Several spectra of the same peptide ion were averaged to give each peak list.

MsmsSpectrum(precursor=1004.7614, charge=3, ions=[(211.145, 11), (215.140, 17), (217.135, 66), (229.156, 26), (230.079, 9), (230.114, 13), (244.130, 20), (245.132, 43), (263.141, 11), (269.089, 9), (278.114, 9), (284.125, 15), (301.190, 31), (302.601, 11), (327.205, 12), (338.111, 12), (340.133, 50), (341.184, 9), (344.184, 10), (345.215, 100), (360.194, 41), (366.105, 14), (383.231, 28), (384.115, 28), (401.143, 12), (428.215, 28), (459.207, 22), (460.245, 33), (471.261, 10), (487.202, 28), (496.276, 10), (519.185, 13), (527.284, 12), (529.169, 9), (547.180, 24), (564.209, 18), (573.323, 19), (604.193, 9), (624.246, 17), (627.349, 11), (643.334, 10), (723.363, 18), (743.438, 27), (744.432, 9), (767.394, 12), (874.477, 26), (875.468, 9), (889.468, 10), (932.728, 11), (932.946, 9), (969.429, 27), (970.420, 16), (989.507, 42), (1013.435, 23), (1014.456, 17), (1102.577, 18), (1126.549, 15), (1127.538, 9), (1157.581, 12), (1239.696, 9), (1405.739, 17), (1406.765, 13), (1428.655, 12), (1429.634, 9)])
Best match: GGDGNYGYN[+45.9877]AATEEYGNMIDMGILDPTK - probable
Share of listed intensity explained: 34% | Protein's organism: Escherichia coli | Residues whose order the peaks leave open: G1-D3, G4-N5, G7-M18, G22-I23, P26-K28
Explained peaks:
230.08 → b3
244.13 → int AAT
269.09 → b4-H2O
327.21 → y3-H2O
345.22 → y3
384.12 → b5-NH3
401.14 → b5
460.25 → y4
547.18 → b6-NH3
564.21 → b6
573.32 → y5
604.19 → b7-NH3
743.44 → y7
744.43 → y7 M+1
874.48 → y8
875.47 → y8 M+1
989.51 → y9
1102.58 → y10

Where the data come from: Sampled organism(s): Escherichia coli. Fragmentation type: HCD.